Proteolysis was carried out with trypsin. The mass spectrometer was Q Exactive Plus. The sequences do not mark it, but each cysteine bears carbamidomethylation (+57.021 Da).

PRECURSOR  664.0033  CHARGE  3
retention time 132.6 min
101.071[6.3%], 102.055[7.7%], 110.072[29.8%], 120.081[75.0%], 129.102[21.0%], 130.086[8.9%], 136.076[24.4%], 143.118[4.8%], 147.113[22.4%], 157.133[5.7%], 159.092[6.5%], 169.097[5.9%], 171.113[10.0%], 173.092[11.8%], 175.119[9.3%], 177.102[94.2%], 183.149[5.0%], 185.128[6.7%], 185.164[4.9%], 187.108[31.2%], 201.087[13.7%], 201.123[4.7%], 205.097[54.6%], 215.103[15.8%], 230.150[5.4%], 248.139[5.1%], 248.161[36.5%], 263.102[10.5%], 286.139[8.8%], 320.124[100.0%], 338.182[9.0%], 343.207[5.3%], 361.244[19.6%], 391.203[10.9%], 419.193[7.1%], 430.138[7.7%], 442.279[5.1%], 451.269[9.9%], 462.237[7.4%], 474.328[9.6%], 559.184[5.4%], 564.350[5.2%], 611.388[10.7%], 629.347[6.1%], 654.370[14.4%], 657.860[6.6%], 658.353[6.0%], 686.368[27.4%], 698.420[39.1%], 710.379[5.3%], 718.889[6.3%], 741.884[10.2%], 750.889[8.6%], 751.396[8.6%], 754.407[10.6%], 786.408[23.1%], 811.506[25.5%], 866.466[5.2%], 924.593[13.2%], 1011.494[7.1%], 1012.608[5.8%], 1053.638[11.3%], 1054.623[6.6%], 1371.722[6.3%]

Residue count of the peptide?
The peptide is 19 residues long.

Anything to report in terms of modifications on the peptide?
Yes, as follows: oxidation on M10.

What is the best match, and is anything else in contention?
{"GFDVAEGGGM[+15.9949]ELISHIITK": 0.99}

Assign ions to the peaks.
immonium E: 102.06
immonium H: 110.07
immonium F: 120.08
y1-18: 129.10
y1-17: 130.09
int. VA-28: 143.12
y1: 147.11
int. VA: 171.11
int. AE-28: 173.09
a2: 177.10
int. DV-28: 187.11
int. AE: 201.09
int. IS: 201.12
b2: 205.10
int. DV: 215.10
y2-18: 230.15
y2: 248.16
int. FD: 263.10
int. DVA: 286.14
b3: 320.12
int. ISH: 338.18
y3: 361.24
b4: 419.19
int. LISH: 451.27
y4: 474.33
y5: 611.39
y11^2: 629.35
y13-64^2: 654.37
y12^2: 657.86
y13^2: 686.37
y6: 698.42
y14-64^2: 718.89
y14-18^2: 741.88
y14^2: 750.89
y14^2 M+1: 751.40
y15-64^2: 754.41
y15^2: 786.41
y7: 811.51
y8: 924.59
y9: 1053.64
y13: 1371.72

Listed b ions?
b2, b3 and b4.

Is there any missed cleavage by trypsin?
No missed cleavages.

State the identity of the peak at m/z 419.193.
m/z 419.193 is due to b4, that is, the first 4 residues (GFDV), charge 1+.

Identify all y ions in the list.
y1, y2, y3, y4, y5, y6, y7, y8, y9, y11, y12, y13, y14 and y15.